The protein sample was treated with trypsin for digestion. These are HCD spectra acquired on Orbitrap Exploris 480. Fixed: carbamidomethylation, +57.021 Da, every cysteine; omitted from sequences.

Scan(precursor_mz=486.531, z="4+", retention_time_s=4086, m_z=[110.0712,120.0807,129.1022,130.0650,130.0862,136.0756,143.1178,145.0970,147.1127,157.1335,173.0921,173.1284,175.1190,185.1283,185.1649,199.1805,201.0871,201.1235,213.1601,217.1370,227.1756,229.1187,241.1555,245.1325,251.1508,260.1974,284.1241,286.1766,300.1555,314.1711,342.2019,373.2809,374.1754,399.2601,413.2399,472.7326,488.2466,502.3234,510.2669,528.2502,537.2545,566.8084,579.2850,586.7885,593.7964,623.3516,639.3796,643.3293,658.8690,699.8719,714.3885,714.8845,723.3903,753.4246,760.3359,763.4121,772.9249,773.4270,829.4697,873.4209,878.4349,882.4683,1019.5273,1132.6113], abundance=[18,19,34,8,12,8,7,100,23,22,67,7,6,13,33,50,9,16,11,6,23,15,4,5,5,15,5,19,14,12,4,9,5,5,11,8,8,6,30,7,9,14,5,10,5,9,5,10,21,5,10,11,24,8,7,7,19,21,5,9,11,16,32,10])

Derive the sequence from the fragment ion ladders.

The neutral mass is 1942.095 Da for the 4+ precursor at m/z 486.531.

The y series is read from the C-terminus and starts from water plus a proton (19.018):
y1 147.1127: +128.0949 = K
y2 260.1974: +113.0847 = L/I
y3 373.2809: +113.0835 = L/I
y4 502.3234: +129.0425 = E
y5 639.3796: +137.0562 = H
y6 753.4246: +114.0450 = N
y7 882.4683: +129.0437 = E
y8 1019.5273: +137.0590 = H
y9 1132.6113: +113.0840 = L/I
Subtracting the last y ion from MH+: 810.49 = a stretch that the mass alone does not identify

Reading the b ions from the N-terminus, with a proton (1.007) as the start:
b2 173.0921: +172.0848 = a gap (could be A + T, in either order)
b3 286.1766: +113.0845 = L/I
b4 399.2601: +113.0835 = L/I

Across the two ladders, b 399.2601 to the complement of y 1132.6113: 412.24 = a stretch that the mass alone does not identify

From these steps alone: [gap 172.0848]LL[gap 412.24]LHENHELLK. Read L as L or I.

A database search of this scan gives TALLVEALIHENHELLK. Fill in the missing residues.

- TA: calculated 172.085, observed 172.0848
- VEAL: calculated 412.232, observed 412.24
Calculated mass 1942.089 Da; observed 1942.095 Da.

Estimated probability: 99%
Matched peaks: 147.11 y1, 260.20 y2, 373.28 y3, 502.32 y4, 639.38 y5, 753.42 y6, 882.47 y7, 1019.53 y8, 510.27 y8^2, 1132.61 y9, 566.81 y9^2, 623.35 y10^2, 658.87 y11^2, 723.39 y12^2, 772.92 y13^2, 829.47 y14^2, 173.09 b2, 286.18 b3, 399.26 b4, 129.10 y1-18, 130.09 y1-17, 714.39 y12-18^2, 714.88 y12-17^2, 145.10 a2, 157.13 int AL-28, 185.13 int AL, 185.16 int LV-28, 199.18 int LL-28, 201.09 int EA, 201.12 int VE-28, 213.16 int LV, 227.18 int LL, 229.12 int VE, 251.15 int IH, 300.16 int VEA, 314.17 int EAL, 342.20 int LVE, 413.24 int LVEA, 110.07 immonium H, 773.43 y13^2 M+1